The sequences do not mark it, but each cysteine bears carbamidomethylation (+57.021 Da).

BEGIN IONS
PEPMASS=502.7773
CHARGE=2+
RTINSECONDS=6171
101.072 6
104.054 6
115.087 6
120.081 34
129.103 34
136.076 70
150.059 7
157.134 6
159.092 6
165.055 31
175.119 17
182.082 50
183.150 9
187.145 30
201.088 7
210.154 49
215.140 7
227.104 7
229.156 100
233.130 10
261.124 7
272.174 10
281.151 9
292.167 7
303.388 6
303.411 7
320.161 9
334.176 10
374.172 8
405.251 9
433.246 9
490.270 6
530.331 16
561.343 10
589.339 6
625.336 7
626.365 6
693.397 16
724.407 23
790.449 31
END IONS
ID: YKLGYVVY
Match probability: 99%
Molecular formula: C51H73N9O12
Calculated monoisotopic mass: 1003.5379 Da
Precursor mass error: +2.2 ppm
Intensity explained: 29%
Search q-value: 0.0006
Protein: NADH dehydrogenase [ubiquinone] 1 alpha subcomplex subunit 3 (NdufA3, Q9W380)
Observed mass: 1003.540 Da
Cleavage: one end was not made by the enzyme
Residues whose order the peaks leave open: Y1-K2, G4-Y5
Annotation:
136.076 → imm Y
182.082 → y1
281.151 → y2
292.167 → b2
320.161 → internal GYV
334.176 → internal LGY
405.251 → b3
433.246 → internal LGYV
625.336 → b5
724.407 → b6

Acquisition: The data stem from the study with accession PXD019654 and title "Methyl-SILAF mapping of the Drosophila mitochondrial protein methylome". The sample was prepared from Drosophila melanogaster. Enzymatic digestion was performed using trypsin. These are HCD spectra.